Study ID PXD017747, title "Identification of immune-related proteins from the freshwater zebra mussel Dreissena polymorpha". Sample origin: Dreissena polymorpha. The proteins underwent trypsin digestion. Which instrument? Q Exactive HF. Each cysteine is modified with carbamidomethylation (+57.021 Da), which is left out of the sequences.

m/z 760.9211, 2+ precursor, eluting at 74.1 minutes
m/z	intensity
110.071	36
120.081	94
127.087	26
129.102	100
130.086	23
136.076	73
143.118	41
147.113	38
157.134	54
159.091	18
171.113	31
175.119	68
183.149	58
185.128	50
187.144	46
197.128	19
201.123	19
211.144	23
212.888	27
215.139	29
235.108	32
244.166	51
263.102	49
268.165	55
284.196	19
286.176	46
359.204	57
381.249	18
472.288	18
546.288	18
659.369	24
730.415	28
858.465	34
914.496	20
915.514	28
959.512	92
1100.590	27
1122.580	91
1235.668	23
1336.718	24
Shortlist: {"AITLYTQALELER": "99%"}
Matched intensity: 49%; Bond coverage: 9 of 12; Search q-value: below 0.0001; Precursor neutral mass: 1519.828 Da
Marked peaks: 175.119 [y1+] | 546.288 [y4+] | 659.369 [y5+] | 730.415 [y6+] | 858.465 [y7+] | 959.512 [y8+] | 1122.580 [y9+] | 1235.668 [y10+] | 1336.718 [y11+] | 185.128 [b2+] | 286.176 [b3+] | 268.165 [b3-H2O+] | 381.249 [b4-H2O+] | 157.134 [a2+] | 187.144 [int(IT-CO)] | 197.128 [int(IT-H2O)] | 215.139 [int(IT)] | 136.076 [immonium Y]